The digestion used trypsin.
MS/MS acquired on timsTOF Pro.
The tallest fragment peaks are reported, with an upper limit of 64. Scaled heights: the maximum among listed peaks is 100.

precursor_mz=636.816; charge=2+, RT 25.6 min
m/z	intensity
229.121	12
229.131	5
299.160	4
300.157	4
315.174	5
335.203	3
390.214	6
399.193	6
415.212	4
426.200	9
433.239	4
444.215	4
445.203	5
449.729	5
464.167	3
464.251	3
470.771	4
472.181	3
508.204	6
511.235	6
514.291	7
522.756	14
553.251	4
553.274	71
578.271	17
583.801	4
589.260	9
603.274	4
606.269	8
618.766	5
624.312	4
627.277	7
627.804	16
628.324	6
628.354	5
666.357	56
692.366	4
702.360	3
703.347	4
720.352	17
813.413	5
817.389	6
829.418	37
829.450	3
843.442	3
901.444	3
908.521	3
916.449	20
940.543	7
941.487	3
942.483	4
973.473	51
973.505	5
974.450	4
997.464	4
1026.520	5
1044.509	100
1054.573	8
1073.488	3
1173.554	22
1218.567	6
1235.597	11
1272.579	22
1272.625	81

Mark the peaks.
- y3, 390.214
- y4, 553.274
- y5, 666.357
- y6, 829.418
- y6^2+, 415.212
- y7, 916.449
- y8, 973.473
- y9, 1044.509
- y9^2+, 522.756
- y10, 1173.554
- b2, 229.121
- b3, 300.157
- b5, 444.215
- b7, 720.352
- b9, 997.464
- y7-H2O^2+, 449.729
- y9-H2O, 1026.520
- y10-H2O^2+, 578.271
- b5-H2O, 426.200
- b6-H2O, 589.260
- b7-H2O, 702.360
- prec-H2O^2+, 627.804
- prec, 1272.625

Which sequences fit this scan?
1) VEAGSYIYNTR (prob. 99%)